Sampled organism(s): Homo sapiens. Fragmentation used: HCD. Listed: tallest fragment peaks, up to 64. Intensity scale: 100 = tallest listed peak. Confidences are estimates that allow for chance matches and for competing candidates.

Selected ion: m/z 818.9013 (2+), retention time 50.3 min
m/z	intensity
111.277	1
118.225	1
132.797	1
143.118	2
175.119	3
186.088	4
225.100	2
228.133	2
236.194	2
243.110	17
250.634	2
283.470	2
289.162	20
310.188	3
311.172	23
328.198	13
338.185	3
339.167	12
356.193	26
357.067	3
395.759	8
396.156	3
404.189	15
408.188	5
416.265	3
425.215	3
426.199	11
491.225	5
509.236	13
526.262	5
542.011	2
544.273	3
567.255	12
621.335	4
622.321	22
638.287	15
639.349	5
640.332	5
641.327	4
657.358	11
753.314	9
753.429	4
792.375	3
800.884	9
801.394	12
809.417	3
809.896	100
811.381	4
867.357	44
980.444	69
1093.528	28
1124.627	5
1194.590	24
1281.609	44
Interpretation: QGGISTILNDAYDGGR (confidence 99%)
Modified residues: none
Chemical formula: C68H109N21O26
Share of listed intensity explained: 73%
Protein's organism: Homo sapiens
Residues the ladder does not order: Q1-G2, S5-T6
Assigned peaks: 175.119 is y1, 186.088 is b2, 225.100 is b3-H2O, 228.133 is int LN, 243.110 is b3, 289.162 is y3, 328.198 is a4, 338.185 is b4-H2O, 339.167 is b4-NH3, 356.193 is b4, 404.189 is y4, 425.215 is b5-H2O, 426.199 is b5-NH3, 526.262 is b6-H2O, 544.273 is b6, 567.255 is y5, 638.287 is y6, 639.349 is b7-H2O, 640.332 is b7-NH3, 657.358 is b7, 753.314 is y7, 809.896 is p-H2O++, 867.357 is y8, 980.444 is y9, 1093.528 is y10, 1281.609 is y12